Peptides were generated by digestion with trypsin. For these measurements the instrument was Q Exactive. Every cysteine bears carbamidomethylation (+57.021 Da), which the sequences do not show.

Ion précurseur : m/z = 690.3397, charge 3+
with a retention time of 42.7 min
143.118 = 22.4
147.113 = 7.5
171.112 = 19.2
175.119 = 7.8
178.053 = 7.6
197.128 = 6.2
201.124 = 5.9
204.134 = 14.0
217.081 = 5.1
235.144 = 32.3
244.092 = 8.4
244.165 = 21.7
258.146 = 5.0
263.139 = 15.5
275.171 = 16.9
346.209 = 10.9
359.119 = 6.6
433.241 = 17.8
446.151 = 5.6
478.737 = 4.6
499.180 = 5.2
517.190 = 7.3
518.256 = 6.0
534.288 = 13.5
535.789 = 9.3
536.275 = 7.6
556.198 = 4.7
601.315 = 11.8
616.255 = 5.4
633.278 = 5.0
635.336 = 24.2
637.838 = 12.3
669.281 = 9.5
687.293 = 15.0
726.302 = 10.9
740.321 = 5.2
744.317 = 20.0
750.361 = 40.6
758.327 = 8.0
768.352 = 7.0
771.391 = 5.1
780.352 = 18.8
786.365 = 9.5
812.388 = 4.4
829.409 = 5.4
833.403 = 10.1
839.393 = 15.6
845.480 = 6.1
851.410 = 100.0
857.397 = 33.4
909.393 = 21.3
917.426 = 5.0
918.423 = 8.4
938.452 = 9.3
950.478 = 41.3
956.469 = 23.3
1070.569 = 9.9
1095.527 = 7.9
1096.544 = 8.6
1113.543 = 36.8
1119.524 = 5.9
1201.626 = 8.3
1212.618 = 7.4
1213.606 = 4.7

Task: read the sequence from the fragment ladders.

The precursor is at m/z 690.3397, its charge is 3+, and its neutral mass is 2067.997 Da.

y ladder, read from the C-terminal end, beginning with water plus a proton (19.018):
y1 147.113: +128.095 = K
y2 204.134: +57.021 = G
y3 275.171: +71.037 = A
y4 346.209: +71.038 = A
y5 433.241: +87.032 = S
y6 534.288: +101.047 = T
y7 635.336: +101.048 = T
y8 750.361: +115.025 = D
y9 851.410: +101.049 = T
y10 950.478: +99.068 = V
y11 1113.543: +163.065 = Y
y12 1212.618: +99.075 = V
From the final y ion to the whole peptide (MH+): 856.39 = a gap (residues unknown)

The b-ion series, read from the N-terminus, with a start of 1.007 (one proton):
b2 171.112: +170.105 = tentatively A + V, or G + L/I, order unknown
b3 258.146: +87.034 = S
b? 616.255: +358.109 = a gap (residues unknown)
b? 687.293: +71.038 = A
b? 744.317: +57.024 = G
b? 857.397: +113.080 = L/I
b? 956.469: +99.072 = V
b? 1119.524: +163.055 = Y

These steps get as far as [gap 170.105]S[gap 358.109]AGLVYVTDTTSAAGK, leaving the gaps open. I and L are not distinguished.

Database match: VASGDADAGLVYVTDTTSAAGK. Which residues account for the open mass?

VA accounts for the 170.105 gap (calc. 170.106).
GDAD accounts for the 358.109 gap (calc. 358.112).
Calculated mass 2067.996 Da; observed 2067.997 Da.

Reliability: 99%
Fragment annotation: {"143.118": "a2", "147.113": "y1", "171.112": "b2", "201.124": "internal VT", "204.134": "y2", "217.081": "internal TD", "235.144": "internal VY-CO", "244.092": "internal GDA", "258.146": "b3", "263.139": "internal VY", "275.171": "y3", "346.209": "y4", "359.119": "internal GDAD", "433.241": "y5", "534.288": "y6", "616.255": "b7", "635.336": "y7", "669.281": "b8-H2O", "687.293": "b8", "726.302": "b9-H2O", "744.317": "b9", "750.361": "y8", "829.409": "a10", "833.403": "y9-H2O", "839.393": "b10-H2O", "851.410": "y9", "857.397": "b10", "938.452": "b11-H2O", "950.478": "y10", "956.469": "b11", "1095.527": "y11-H2O", "1113.543": "y11", "1119.524": "b12", "1212.618": "y12"}